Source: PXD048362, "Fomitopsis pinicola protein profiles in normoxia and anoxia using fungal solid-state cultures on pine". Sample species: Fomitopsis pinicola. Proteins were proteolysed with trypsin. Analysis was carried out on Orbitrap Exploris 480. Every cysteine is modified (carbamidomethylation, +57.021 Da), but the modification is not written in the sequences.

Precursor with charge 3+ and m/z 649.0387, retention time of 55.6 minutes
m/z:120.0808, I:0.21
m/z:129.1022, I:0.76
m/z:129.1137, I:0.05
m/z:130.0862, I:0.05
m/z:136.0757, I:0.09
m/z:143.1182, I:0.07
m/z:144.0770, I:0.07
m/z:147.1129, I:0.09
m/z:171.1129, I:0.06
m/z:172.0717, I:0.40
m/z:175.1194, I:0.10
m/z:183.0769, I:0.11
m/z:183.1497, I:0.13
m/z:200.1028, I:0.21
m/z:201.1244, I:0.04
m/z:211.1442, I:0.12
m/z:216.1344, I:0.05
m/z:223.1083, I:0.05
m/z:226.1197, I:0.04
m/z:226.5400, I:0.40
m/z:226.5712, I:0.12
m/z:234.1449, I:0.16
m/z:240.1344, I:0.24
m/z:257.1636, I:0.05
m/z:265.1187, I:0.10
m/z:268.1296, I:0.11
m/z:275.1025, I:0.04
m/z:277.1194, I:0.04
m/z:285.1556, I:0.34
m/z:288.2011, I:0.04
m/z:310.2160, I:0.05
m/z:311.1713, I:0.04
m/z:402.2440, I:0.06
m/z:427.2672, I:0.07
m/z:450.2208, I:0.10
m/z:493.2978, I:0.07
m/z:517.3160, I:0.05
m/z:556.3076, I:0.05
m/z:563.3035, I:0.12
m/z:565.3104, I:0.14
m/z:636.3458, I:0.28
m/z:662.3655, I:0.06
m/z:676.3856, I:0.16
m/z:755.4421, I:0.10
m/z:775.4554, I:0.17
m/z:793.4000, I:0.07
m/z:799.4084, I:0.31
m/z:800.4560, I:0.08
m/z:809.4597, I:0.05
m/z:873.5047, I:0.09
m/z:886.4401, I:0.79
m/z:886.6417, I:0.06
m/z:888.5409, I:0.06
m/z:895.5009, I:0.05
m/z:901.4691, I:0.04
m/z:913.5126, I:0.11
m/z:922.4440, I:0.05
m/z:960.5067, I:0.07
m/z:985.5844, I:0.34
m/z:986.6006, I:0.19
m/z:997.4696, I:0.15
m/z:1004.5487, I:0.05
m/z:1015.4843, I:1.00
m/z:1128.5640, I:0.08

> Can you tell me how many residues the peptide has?
Residue count: 17.

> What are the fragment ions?
120.0808 → immonium F
129.1022 → y1-H2O
130.0862 → y1-NH3
147.1129 → y1
183.0769 → b2-NH3
200.1028 → b2
216.1344 → y2-H2O
234.1449 → y2
311.1713 → b3-NH3
427.2672 → b4
450.2208 → y4
493.2978 → y9++
556.3076 → b5
563.3035 → y5
676.3856 → y6
775.4554 → y7
800.4560 → y14-H2O++
809.4597 → y14++
873.5047 → y15++
888.5409 → y8
960.5067 → b8
985.5844 → y9

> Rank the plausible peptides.
1. AQKVEFEKPLVLLSESK, almost certain

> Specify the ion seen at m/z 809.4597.
The signal at m/z 809.4597 corresponds to y14++, namely the last 14 residues (VEFEKPLVLLSESK), charge 2+.